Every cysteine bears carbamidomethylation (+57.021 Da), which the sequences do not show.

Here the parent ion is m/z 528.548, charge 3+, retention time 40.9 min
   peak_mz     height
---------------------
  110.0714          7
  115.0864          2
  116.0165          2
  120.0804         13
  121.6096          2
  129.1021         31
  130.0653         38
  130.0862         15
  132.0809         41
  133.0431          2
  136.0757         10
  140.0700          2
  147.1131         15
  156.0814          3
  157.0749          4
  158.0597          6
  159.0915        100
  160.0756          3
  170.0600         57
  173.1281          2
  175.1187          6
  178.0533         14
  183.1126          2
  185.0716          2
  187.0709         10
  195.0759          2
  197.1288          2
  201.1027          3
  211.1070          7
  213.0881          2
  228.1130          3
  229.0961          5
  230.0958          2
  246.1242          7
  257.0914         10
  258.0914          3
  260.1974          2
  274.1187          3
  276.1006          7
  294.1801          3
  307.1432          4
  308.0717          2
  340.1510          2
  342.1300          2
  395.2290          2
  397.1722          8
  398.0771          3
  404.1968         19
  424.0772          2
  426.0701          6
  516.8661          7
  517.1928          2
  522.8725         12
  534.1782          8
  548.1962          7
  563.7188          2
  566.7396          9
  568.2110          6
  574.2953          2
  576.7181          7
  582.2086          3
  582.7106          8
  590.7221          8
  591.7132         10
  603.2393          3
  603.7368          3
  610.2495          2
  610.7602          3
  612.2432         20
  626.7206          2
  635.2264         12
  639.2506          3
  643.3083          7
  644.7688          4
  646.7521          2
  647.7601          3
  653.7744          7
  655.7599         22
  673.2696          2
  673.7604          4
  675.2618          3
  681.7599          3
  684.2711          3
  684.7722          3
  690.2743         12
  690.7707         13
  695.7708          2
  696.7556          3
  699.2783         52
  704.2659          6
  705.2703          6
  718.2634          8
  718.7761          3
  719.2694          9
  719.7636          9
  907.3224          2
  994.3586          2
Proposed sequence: WSSPPQCEGLPCK with a calcium ion in place of two protons (+37.947 Da) (unlocalised)
Conf.: 90%
Precursor neutral mass: 1582.622 Da
Ion assignments: 129.1021: y1-H2O | 130.0862: y1-NH3 | 133.0431: C(cam) immonium | 147.1131: y1 | 159.0915: W immonium | 246.1242: a2 | 274.1187: b2 | 307.1432: y2 | 404.1968: y3 | 522.8725: precursor-NH3(3+) | 563.7188: y9(2+) | 574.2953: y5 | 603.2393: y10-H2O(2+) | 603.7368: y10-NH3(2+) | 612.2432: y10(2+) | 646.7521: y11-H2O(2+) | 655.7599: y11(2+) | 690.2743: y12-H2O(2+) | 690.7707: y12-NH3(2+) | 699.2783: y12(2+)

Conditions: Taxonomy: Homo sapiens. The protease here was trypsin. MS instrument: Q Exactive HF.